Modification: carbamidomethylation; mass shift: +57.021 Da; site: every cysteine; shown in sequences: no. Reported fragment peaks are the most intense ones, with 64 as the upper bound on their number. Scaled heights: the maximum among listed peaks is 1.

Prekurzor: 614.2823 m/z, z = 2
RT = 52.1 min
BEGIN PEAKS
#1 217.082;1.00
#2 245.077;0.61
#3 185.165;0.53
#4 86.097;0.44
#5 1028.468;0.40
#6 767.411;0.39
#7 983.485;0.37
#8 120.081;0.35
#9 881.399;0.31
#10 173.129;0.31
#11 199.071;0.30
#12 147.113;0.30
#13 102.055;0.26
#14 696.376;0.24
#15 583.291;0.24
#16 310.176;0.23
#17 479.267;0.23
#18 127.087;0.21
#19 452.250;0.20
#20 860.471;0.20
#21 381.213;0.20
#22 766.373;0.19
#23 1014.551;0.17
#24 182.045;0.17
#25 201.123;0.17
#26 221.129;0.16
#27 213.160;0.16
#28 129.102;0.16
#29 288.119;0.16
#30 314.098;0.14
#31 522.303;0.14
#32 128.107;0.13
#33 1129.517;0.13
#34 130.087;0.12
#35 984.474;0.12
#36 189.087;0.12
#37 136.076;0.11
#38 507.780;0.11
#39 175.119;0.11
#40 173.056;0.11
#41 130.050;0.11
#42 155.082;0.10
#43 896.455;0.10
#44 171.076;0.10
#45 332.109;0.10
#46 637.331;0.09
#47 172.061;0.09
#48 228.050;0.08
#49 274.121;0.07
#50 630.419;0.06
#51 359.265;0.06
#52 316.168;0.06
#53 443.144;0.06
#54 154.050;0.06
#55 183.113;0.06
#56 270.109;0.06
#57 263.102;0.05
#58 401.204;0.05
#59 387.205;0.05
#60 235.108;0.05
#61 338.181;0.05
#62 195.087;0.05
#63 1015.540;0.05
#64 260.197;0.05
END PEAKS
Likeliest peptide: N(+0.98)ESEALMAAYK
Reliability: 95%
Mods: deamidation on N1; Molecular formula: C52H82N12O20S; Calculated monoisotopic mass: 1226.5489 Da; Mass error: +0.9 ppm; Matched intensity: 50%; Backbone bonds with an ion: 9 of 10; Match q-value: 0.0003; Species: Myxococcus xanthus; Measured neutral mass: 1226.550 Da; Residues the ladder does not order: N1-E2
Ions assigned:
BEGIN PEAKS
#1 217.082;1.00 a2
#2 245.077;0.61 b2
#3 185.165;0.53 ?
#4 86.097;0.44 imm. L/I
#5 1028.468;0.40 ?
#6 767.411;0.39 y7
#7 983.485;0.37 y9
#8 120.081;0.35 ?
#9 881.399;0.31 ?
#10 173.129;0.31 ?
#11 199.071;0.30 ?
#12 147.113;0.30 y1
#13 102.055;0.26 imm. E
#14 696.376;0.24 y6
#15 583.291;0.24 y5
#16 310.176;0.23 y2
#17 479.267;0.23 ?
#18 127.087;0.21 ?
#19 452.250;0.20 y4
#20 860.471;0.20 ?
#21 381.213;0.20 y3
#22 766.373;0.19 ?
#23 1014.551;0.17 ?
#24 182.045;0.17 ?
#25 201.123;0.17 ?
#26 221.129;0.16 ?
#27 213.160;0.16 ?
#28 129.102;0.16 y1-H2O
#29 288.119;0.16 internal SEA
#30 314.098;0.14 b3-H2O
#31 522.303;0.14 ?
#32 128.107;0.13 ?
#33 1129.517;0.13 ?
#34 130.087;0.12 y1-NH3
#35 984.474;0.12 ?
#36 189.087;0.12 ?
#37 136.076;0.11 imm. Y
#38 507.780;0.11 ?
#39 175.119;0.11 ?
#40 173.056;0.11 ?
#41 130.050;0.11 ?
#42 155.082;0.10 ?
#43 896.455;0.10 y8
#44 171.076;0.10 ?
#45 332.109;0.10 b3
#46 637.331;0.09 ?
#47 172.061;0.09 ?
#48 228.050;0.08 b2-NH3
#49 274.121;0.07 internal MAA
#50 630.419;0.06 ?
#51 359.265;0.06 ?
#52 316.168;0.06 internal ALM
#53 443.144;0.06 b4-H2O
#54 154.050;0.06 ?
#55 183.113;0.06 ?
#56 270.109;0.06 internal SEA-H2O
#57 263.102;0.05 ?
#58 401.204;0.05 internal SEAL
#59 387.205;0.05 internal ALMA
#60 235.108;0.05 internal AY
#61 338.181;0.05 ?
#62 195.087;0.05 ?
#63 1015.540;0.05 ?
#64 260.197;0.05 ?
END PEAKS

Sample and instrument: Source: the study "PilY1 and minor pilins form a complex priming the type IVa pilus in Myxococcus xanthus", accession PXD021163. Species: Myxococcus xanthus DK 1622. Recorded for this sample: strain: DK1622 derivative. Proteolytic enzyme: trypsin. Instrument used: Q Exactive.